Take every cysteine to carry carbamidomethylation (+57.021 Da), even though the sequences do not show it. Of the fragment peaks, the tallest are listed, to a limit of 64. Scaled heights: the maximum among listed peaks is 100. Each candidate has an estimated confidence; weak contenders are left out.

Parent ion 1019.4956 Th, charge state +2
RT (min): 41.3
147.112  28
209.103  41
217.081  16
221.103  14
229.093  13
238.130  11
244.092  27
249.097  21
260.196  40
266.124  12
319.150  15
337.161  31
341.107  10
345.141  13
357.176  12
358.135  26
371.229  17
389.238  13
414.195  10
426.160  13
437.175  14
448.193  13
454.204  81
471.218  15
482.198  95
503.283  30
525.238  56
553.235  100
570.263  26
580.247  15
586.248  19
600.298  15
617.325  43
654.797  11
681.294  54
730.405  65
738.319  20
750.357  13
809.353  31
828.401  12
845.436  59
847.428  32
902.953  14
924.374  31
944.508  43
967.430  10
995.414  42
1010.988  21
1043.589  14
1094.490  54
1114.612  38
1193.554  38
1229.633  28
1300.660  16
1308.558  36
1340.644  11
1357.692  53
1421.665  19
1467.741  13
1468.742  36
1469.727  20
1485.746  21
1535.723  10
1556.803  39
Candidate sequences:
#1 SEQHAQGADAVVDLNNELK [near certain]
Modifications: none; Theoretical neutral mass: 2036.9763 Da; Precursor error: +0.2 ppm; Bond coverage: 17 of 18; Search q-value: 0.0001; Taxon: Escherichia coli; Stretches of unproven order: S1-E2
Interpreted peaks:
147.112  y1
209.103  int HA
217.081  b2
229.093  int NN
238.130  int QH-CO
244.092  int NE
260.196  y2
266.124  int QH
337.161  int QHA
345.141  b3
357.176  int NEL
358.135  int NNE
371.229  y3-H2O
389.238  y3
454.204  a4
471.218  int LNNE
482.198  b4
503.283  y4
525.238  a5
553.235  b5
600.298  y5-NH3
617.325  y5
654.797  b13++
681.294  b6
730.405  y6
738.319  b7
809.353  b8
828.401  y7-NH3
845.436  y7
847.428  y16++
902.953  y17-NH3++
924.374  b9
944.508  y8
995.414  b10
1010.988  prec-NH3++
1043.589  y9
1094.490  b11
1114.612  y10
1193.554  b12
1229.633  y11
1300.660  y12
1308.558  b13
1340.644  y13-NH3
1357.692  y13
1421.665  b14
1467.741  y14-H2O
1468.742  y14-NH3
1485.746  y14
1535.723  b15
1556.803  y15

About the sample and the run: This sample is of Escherichia coli origin. enzyme=trypsin. Run on Q Exactive, fragmented with HCD.